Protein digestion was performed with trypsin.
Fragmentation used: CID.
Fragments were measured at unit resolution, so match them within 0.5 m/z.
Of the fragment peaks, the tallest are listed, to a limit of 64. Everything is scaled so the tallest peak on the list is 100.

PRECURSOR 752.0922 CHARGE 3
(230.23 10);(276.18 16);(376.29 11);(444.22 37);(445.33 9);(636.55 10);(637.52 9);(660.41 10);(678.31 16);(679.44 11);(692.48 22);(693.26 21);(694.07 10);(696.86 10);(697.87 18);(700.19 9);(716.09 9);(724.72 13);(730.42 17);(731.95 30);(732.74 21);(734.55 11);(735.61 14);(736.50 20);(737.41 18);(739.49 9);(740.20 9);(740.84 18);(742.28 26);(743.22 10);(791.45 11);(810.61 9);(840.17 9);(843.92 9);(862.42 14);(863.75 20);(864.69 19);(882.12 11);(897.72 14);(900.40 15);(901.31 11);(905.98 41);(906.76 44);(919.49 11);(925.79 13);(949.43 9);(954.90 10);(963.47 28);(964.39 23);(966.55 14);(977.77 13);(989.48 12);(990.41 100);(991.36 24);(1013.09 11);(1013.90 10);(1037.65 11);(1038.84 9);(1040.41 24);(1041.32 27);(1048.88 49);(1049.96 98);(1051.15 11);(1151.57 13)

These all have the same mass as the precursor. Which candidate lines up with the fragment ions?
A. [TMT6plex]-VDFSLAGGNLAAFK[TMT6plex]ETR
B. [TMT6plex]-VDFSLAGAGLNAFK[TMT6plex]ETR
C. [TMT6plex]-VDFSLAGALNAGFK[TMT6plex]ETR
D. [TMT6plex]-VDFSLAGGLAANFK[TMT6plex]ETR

[TMT6plex]-VDFSLAGALNAGFK[TMT6plex]ETR, choice C.

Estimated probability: 99%
Marked peaks: 276.18 y2 | 966.55 y6 | 1037.65 y7 | 1151.57 y8 | 696.86 y11^2+ | 905.98 y15^2+ | 963.47 y16^2+ | 444.22 b2 | 678.31 b4 | 791.45 b5 | 862.42 b6 | 919.49 b7 | 925.79 b14^2+ | 990.41 b8 or b15^2+ | 445.33 b2 isotope